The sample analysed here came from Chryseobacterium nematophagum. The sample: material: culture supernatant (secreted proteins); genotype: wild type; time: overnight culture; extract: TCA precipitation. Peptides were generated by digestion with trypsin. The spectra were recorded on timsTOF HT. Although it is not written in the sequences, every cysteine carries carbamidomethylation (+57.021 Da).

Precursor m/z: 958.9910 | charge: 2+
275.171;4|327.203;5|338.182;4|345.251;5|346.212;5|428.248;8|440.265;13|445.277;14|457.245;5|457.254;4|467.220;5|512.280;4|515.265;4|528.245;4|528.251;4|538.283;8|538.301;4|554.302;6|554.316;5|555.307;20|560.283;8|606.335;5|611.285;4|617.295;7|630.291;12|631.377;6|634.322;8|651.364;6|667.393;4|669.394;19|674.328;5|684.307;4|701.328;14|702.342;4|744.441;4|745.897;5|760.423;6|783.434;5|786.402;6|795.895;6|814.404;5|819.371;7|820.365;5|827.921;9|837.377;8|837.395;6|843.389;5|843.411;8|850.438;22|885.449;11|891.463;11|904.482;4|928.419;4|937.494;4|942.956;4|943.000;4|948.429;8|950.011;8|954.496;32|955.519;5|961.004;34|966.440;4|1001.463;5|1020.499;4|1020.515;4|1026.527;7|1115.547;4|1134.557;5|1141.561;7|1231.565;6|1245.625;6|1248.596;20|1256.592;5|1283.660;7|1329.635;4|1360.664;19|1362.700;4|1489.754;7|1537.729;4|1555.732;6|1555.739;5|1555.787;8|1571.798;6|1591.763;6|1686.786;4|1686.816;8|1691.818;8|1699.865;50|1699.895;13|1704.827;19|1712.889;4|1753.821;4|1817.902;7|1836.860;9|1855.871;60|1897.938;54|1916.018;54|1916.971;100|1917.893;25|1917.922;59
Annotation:
| m/z | ion |
|---|---|
| 1916.971 | p |
| 1699.865 | b16 |
| 1248.596 | y12 |
| 1704.827 | y16 |
| 669.394 | b6 |
| 445.277 | y5 |
| 891.463 | y9 |
| 428.248 | b4 |
| 1686.816 | y16-H2O |
| 1489.754 | y14 |
| 1026.527 | b9 |
| 1817.902 | y17 |
| 795.895 | y15^2 |
| 631.377 | y7 |
| 760.423 | y8 |
| 1231.565 | y12-NH3 |
| 1571.798 | b14 |
| 346.212 | y4 |
| 783.434 | b7 |
| 327.203 | b3 |
| 457.245 | int(INTQ) |
| 1134.557 | y11 |
| 1753.821 | b17-NH3 |
| 1020.499 | y10 |
| 538.301 | b5-H2O |
| 275.171 | y3 |
Suggested sequence: VINTQLNNEMESVVAGAK
Assignment confidence: 0.99
Close rivals: none
Elemental formula: C80H137N23O29S
Calculated mass: 1915.9673 Da
Mass error: +0.1 ppm
Intensity explained: 31%
Cleavages seen: 14 of 17
Taxon: Chryseobacterium nematophagum
Residues the ladder does not order: Q5-L6, S12-V13, A17-K18